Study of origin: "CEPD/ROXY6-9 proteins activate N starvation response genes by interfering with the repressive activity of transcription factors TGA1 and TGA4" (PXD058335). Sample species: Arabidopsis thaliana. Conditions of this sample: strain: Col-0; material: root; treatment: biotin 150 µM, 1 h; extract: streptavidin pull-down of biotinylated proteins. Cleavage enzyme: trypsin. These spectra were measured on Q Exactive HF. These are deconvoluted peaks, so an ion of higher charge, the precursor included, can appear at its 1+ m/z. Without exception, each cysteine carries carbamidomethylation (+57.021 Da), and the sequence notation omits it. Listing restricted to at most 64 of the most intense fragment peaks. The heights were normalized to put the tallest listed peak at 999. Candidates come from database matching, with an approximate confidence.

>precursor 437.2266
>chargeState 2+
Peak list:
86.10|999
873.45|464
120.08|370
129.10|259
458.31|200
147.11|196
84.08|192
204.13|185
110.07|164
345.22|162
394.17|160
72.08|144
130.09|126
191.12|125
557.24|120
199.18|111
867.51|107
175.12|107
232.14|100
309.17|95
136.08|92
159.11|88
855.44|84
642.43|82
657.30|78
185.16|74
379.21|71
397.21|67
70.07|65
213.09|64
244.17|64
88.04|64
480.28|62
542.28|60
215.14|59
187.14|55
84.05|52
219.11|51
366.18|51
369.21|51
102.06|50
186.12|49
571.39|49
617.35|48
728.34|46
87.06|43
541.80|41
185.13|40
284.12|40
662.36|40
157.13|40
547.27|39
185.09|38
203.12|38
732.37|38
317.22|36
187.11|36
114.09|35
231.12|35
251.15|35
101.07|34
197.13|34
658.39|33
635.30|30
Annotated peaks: y(1) +K 147.11, y(2) +G 204.13, y(3) +L 317.22, y(4) +Y 480.28, y(5)^2+ +H 309.17, y(6) +D 732.37, b(3) +[Formyl]-IDH 394.17, b(4) +Y 557.24, y(1)-H2O 129.10, y(1)-NH3 130.09, y(2)-H2O 186.12, y(2)-NH3 187.11, a(1) 114.09, a(3) 366.18, precursor 873.45, Imm-K-NH3 84.08, Imm-L/I 86.10, Imm-D 88.04, Imm-H 110.07, Imm-Y 136.08
Assignment: [Formyl]-IDHYLGK, probable
Modifications: formylation on the N-terminus | Chemical formula: C40H60N10O12 | Mass error: -0.7 ppm | Matched intensity: 51% | Cleavages seen: 6 of 6 | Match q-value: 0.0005 | Residues whose order the peaks leave open: none